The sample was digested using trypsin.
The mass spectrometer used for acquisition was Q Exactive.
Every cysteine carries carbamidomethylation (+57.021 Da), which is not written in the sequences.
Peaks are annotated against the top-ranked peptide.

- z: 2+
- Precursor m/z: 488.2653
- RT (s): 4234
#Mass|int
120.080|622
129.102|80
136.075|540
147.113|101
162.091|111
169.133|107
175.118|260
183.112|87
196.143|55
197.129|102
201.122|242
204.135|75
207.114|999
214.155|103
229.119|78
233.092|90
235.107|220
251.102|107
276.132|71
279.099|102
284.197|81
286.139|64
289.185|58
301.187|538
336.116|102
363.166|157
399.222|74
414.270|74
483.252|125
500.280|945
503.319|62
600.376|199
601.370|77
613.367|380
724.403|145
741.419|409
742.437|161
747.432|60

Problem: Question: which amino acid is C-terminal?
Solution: R (arginine).

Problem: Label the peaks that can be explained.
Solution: 120.080 (Imm-F); 169.133 (internal-PV-28); 175.118 (y1); 197.129 (internal-PV); 201.122 (internal-VE-28); 207.114 (a2); 229.119 (internal-VE); 235.107 (b2); 276.132 (internal-FQ); 363.166 (b3); 483.252 (y4-17); 500.280 (y4); 613.367 (y5); 724.403 (y6-17); 741.419 (y6)

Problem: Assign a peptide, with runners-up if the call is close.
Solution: SFQLPVER
Posterior probability: 99%

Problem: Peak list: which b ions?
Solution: b2 and b3.

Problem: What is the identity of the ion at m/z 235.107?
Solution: m/z 235.107 is assigned as b2, that is, the first 2 residues (SF), charge 1+.